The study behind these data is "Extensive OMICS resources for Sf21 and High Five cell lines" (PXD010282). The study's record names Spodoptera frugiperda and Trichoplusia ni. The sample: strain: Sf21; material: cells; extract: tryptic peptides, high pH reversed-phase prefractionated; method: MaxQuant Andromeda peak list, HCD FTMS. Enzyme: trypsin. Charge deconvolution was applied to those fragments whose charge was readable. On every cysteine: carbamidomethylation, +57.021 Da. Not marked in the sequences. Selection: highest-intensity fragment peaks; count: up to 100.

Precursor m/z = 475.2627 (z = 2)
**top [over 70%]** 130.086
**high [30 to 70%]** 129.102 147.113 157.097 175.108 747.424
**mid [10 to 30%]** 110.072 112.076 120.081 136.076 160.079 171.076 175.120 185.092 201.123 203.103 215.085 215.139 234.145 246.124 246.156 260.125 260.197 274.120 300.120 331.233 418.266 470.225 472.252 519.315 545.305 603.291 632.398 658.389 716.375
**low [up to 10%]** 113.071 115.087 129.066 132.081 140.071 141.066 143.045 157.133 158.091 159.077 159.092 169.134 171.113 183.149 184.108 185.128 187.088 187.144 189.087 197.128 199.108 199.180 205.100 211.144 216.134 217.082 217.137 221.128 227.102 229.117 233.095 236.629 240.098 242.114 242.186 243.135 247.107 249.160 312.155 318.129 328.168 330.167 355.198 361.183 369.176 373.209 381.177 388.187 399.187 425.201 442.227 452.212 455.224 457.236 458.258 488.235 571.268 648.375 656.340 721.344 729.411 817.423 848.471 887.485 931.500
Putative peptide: TTDLTSALK 0.99
Formula: C40H72N10O16
Theoretical neutral mass: 948.5128 Da
Matched intensity: 44%
Bond coverage: 8 of 8
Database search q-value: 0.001
Neutral mass: 948.511 Da
Cleavage: one end was not made by the enzyme
Order not fixed by the main ion series: none
Annotation: 129.102 -> y1-H2O, 130.086 -> y1-NH3, 147.113 -> y1, 175.108 -> a2, 185.092 -> b2-H2O, 201.123 -> y4-NH3++, 203.103 -> b2, 242.114 -> int TSA-H2O, 242.186 -> y2-H2O, 260.125 -> int TSA, 260.197 -> y2, 300.120 -> b3-H2O, 312.155 -> int TDL-H2O, 318.129 -> b3, 330.167 -> int TDL, 331.233 -> y3, 373.209 -> int LTSA, 418.266 -> y4, 519.315 -> y5, 632.398 -> y6, 729.411 -> y7-H2O, 747.424 -> y7, 848.471 -> y8